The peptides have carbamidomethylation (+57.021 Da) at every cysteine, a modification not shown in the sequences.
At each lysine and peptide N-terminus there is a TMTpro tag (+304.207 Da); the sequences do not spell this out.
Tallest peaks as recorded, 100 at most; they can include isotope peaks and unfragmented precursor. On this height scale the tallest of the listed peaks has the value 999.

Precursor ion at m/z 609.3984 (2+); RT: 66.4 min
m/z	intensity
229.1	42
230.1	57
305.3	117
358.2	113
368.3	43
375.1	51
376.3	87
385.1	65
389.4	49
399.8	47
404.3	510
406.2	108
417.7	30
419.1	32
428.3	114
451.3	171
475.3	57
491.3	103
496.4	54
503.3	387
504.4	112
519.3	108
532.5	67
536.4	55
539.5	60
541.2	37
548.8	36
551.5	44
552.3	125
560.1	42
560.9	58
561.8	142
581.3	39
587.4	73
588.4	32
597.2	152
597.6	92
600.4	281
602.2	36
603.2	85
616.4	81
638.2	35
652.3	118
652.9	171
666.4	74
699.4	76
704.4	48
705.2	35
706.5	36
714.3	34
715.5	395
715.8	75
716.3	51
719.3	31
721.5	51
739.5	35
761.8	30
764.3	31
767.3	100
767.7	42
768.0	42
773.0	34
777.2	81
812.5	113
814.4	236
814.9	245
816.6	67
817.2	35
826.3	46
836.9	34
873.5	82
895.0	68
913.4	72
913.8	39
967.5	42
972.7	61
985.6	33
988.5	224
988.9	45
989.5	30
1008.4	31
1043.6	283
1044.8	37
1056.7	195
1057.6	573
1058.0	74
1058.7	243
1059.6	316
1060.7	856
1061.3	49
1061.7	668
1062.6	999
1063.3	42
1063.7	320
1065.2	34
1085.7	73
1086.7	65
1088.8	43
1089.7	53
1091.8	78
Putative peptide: VVLVTGVAR (almost certain)
Calculated mass: 1216.7828 Da | Bond coverage: 7 of 8 | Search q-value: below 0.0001 | Measured neutral mass: 1216.782 Da | Order not shown by the fragments: V4-T5
Ion assignments:
229.1	y2-NH3
358.2	y7(2+)
376.3	a1
404.3	b1
475.3	a2
503.3	y5 or b2
600.4	precursor-H2O(2+)
616.4	b3
715.5	y7
816.6	b5
873.5	b6
972.7	b7
1043.6	b8

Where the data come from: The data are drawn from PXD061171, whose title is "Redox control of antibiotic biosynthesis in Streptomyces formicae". Taxonomy: Streptomyces formicae. The sample: material: whole-cell biomass; medium: SFM agar; time: 5 days growth. Proteolysis: trypsin. The spectra come from Orbitrap Eclipse, and fragmentation was by CID. Fragment masses are of low resolution, good to about 0.5 m/z.